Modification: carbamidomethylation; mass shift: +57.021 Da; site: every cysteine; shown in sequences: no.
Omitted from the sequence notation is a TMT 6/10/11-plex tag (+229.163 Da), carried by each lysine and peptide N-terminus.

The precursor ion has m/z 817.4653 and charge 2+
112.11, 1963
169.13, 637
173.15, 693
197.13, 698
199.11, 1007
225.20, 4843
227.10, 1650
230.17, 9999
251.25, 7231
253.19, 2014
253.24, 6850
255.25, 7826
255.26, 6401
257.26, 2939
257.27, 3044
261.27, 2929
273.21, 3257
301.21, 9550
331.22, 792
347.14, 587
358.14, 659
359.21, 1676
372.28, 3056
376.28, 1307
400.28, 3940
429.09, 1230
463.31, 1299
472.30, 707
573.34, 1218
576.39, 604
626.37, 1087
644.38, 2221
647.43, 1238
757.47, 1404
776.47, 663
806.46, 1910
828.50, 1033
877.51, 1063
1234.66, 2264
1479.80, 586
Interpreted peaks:
ion	m/z
tag ion	230.17
a1	273.21
b1	301.21
PEM internal	358.14
a2	372.28
y1	376.28
b2	400.28
y2	463.31
y3	576.39
b4	626.37
y4	647.43
y5	776.47
y6	877.51
y9	1234.66
Best candidate: AVPEMTEALSK
Probability: 0.99
Modifications: only the fixed ones
Calculated mass: 1632.9162 Da
Precursor error: -0.1 ppm
Intensity explained: 38%
Protein: Electron transfer flavoprotein subunit alpha (A0A3Q2D5N0)
Position in protein: 364-374
Species: Cyprinodon variegatus
Measured neutral mass: 1632.916 Da

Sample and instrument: Derived from Cyprinodon variegatus. The sample: run type: fraction series; material: liver; sex: male; TMT mix: 5 ethinyl estradiol 100 ng/L pools and 5 solvent control (DMSO) pools; time: 7 days exposure. Proteolysis was carried out with trypsin. Acquired on LTQ Orbitrap Elite.